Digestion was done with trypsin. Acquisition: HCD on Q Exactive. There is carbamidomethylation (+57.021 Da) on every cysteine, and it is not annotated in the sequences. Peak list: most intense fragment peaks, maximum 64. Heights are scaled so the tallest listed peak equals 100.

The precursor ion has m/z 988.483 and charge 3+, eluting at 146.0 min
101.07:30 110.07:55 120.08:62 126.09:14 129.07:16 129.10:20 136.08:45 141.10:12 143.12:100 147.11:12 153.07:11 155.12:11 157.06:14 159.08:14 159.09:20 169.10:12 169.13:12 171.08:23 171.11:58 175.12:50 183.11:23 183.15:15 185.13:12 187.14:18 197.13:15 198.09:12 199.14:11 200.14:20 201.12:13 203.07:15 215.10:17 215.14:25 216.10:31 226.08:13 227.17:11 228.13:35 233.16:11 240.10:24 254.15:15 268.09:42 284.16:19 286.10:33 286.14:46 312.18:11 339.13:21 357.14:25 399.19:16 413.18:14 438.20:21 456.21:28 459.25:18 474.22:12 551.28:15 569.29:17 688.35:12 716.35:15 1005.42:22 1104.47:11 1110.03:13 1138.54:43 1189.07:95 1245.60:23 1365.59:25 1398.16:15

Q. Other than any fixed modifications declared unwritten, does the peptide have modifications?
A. No, nothing to report.

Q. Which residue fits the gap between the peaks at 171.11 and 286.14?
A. Subtraction gives 115.03, which matches the residue mass of aspartate (D) (115.03).

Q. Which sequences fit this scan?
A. AVDSTITGGSQVQQLINFVCEQEFHR, confident

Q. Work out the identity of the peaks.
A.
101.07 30 imm(Q)
110.07 55 imm(H)
120.08 62 imm(F)
126.09 14 ?
129.07 16 ?
129.10 20 ?
136.08 45 ?
141.10 12 ?
143.12 100 a2
147.11 12 ?
153.07 11 ?
155.12 11 ?
157.06 14 ?
159.08 14 int(TG)
159.09 20 ?
169.10 12 ?
169.13 12 ?
171.08 23 ?
171.11 58 b2
175.12 50 y1
183.11 23 ?
183.15 15 ?
185.13 12 ?
187.14 18 int(TI-CO)
197.13 15 int(TI-H2O)
198.09 12 int(SQ-H2O)
199.14 11 ?
200.14 20 int(QV-CO)
201.12 13 ?
203.07 15 int(DS)
215.10 17 int(VD)
215.14 25 int(TI)
216.10 31 int(SQ)
226.08 13 ?
227.17 11 int(LI)
228.13 35 int(QV)
233.16 11 ?
240.10 24 ?
254.15 15 ?
268.09 42 ?
284.16 19 ?
286.10 33 ?
286.14 46 b3
312.18 11 y2
339.13 21 ?
357.14 25 ?
399.19 16 ?
413.18 14 ?
438.20 21 ?
456.21 28 b5-H2O
459.25 18 y3
474.22 12 b5
551.28 15 ?
569.29 17 b6-H2O
688.35 12 b7
716.35 15 y5
1005.42 22 y7
1104.47 11 y8
1110.03 13 y18++
1138.54 43 y19++
1189.07 95 y20++
1245.60 23 y21++
1365.59 25 y10
1398.16 15 ?

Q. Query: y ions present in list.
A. y1, y2, y3, y5, y7, y8, y10, y18, y19, y20 and y21.